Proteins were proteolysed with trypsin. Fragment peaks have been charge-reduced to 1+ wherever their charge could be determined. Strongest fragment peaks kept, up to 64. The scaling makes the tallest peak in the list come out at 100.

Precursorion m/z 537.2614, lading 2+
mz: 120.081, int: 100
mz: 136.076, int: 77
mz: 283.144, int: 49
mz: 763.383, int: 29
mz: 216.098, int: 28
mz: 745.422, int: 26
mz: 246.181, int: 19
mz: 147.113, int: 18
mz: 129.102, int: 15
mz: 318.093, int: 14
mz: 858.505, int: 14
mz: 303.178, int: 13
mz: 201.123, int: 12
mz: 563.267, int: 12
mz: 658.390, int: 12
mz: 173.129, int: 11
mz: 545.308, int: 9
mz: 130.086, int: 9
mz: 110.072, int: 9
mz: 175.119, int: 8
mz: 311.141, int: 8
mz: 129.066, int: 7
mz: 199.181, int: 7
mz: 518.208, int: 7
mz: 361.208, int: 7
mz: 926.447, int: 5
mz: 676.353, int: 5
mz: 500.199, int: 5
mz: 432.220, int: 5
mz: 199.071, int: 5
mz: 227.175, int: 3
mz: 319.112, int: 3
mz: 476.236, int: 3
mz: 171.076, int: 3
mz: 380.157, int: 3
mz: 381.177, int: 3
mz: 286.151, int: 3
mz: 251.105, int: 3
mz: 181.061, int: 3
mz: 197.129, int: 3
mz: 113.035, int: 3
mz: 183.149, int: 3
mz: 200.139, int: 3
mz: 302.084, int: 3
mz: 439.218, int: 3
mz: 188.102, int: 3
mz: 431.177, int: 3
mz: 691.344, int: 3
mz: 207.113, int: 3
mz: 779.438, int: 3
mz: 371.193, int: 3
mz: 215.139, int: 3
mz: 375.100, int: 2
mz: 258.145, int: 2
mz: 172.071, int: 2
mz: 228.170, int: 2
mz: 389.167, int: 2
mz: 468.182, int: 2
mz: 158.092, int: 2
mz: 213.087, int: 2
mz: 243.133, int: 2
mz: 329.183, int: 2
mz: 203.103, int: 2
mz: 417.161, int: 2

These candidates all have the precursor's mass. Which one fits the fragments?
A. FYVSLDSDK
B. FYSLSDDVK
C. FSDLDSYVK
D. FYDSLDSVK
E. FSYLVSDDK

FYSLSDDVK, option B. Count of matched b and y ions: 4 for A, 9 for B, 3 for C, 5 for D and 4 for E.

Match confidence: 99%
What each peak is:
147.113	y_1
246.181	y_2
361.208	y_3
476.236	y_4
563.267	y_5
676.353	y_6
763.383	y_7
926.447	y_8
311.141	b_2
129.102	y_1-18
130.086	y_1-17
228.170	y_2-18
380.157	b_3-18
283.144	a_2
173.129	int. SL-28
201.123	int. SL
251.105	int. YS
318.093	int. SDD
417.161	int. SDDV
431.177	int. LSDD
120.081	imm(F)
136.076	imm(Y)